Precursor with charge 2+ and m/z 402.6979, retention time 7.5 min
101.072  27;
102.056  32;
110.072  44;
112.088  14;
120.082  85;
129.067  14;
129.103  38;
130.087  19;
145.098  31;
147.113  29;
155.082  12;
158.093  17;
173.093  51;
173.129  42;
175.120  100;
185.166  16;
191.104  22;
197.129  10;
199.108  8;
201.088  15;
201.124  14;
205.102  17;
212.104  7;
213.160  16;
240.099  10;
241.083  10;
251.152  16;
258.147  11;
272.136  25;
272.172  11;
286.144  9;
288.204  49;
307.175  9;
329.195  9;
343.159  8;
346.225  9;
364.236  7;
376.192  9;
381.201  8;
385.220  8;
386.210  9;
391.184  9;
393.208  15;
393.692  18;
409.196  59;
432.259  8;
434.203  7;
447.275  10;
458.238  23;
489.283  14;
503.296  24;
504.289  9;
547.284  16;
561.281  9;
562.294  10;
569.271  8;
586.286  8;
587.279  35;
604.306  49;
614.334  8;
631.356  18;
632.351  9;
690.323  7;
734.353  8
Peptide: AEDLNSR
P(correct): 65%
Measured neutral mass: 803.381 Da
Marked peaks: 175.12 (y1), 173.09 (a2), 604.31 (y5), 587.28 (y5-NH3), 102.06 (E immonium), 393.69 (precursor-H2O 2+), 158.09 (y1-NH3), 201.09 (b2), 489.28 (y4), 112.09 (R-NH3 immonium), 376.19 (y3), 586.29 (y5-H2O)

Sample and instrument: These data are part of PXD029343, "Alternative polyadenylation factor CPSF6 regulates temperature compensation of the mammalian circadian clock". Sample species: Homo sapiens. Recorded for this sample: strain: U-2 OS; material: cells. Proteolysis was carried out with trypsin. Note that the data were acquired on Q Exactive HF with HCD fragmentation.